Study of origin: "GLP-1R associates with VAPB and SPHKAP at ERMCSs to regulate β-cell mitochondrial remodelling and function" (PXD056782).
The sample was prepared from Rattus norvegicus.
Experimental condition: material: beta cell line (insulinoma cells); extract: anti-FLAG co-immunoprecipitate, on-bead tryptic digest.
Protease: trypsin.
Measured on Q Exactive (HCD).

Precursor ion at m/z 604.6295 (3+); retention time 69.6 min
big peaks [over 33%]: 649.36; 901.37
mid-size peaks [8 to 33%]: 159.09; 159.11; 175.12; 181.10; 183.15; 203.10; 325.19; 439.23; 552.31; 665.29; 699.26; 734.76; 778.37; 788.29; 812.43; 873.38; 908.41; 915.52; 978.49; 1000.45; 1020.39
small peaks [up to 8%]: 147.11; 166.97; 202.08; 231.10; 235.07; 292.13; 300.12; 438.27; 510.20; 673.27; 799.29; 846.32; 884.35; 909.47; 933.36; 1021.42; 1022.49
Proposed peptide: SNGNHYDIVYPITYR
ID confidence: firm, 99%
Could also be: none in contention
Modifications: none
Elemental formula: C82H118N22O25
Intensity explained: 58%
Bonds covered: 10 of 14
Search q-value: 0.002
Source protein: ubiquitinyl hydrolase 1 (Otud4, A0ABK0LA32)
Neutral mass: 1810.867 Da
Cleavage: one end was not made by the enzyme
Stretches of unproven order: S1-N2, G3-H5, T13-Y14
Assigned peaks:
mz,ion
175.12,y1
202.08,b2
325.19,y5^2+
439.23,y3
510.20,b5
552.31,y4
649.36,y5
673.27,b6
788.29,b7
812.43,y6
873.38,a8
884.35,b8-NH3
901.37,b8
1000.45,b9